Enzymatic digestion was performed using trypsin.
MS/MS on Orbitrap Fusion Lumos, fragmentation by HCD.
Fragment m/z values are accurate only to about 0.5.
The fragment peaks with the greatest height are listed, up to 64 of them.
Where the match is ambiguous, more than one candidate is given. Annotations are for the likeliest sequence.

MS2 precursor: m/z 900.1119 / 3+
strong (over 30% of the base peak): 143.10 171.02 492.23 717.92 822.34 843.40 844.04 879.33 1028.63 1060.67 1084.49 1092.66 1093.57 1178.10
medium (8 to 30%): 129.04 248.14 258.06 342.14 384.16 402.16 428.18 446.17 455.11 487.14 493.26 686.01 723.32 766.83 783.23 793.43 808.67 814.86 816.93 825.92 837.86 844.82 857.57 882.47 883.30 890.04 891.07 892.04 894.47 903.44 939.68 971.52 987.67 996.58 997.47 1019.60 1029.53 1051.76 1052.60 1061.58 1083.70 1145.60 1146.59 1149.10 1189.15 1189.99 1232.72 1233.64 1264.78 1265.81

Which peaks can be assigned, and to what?
129.04	y1-H2O+
143.10	a2+
171.02	b2+
248.14	y2+
258.06	b3+
384.16	b5-H2O+
402.16	b5+
492.23	y4+
717.92	y12++
843.40	y22+++
894.47	p-H2O+++
903.44	y8+
971.52	y16++
1019.60	y17-H2O++
1028.63	y17++
1092.66	y18++
1149.10	y19++
1264.78	y22++ or b12+

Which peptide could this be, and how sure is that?
AVSSGIQNYESKPDRYPISNPM[Oxidation]TK
Confidence: 0.99

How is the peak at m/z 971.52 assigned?
The ion at m/z 971.52 is y16++, corresponding to the last 16 residues (YESKPDRYPISNPMTK), charge 2+.

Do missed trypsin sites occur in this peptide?
Total missed: 1 (after R15).

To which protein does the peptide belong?
FAD-binding PCMH-type domain-containing protein (A0A913X1S1), residues 536 to 559; it is shared, with other genes numbering 1.

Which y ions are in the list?
y2, y4, y8, y12, y16, y17, y18, y19 and y22.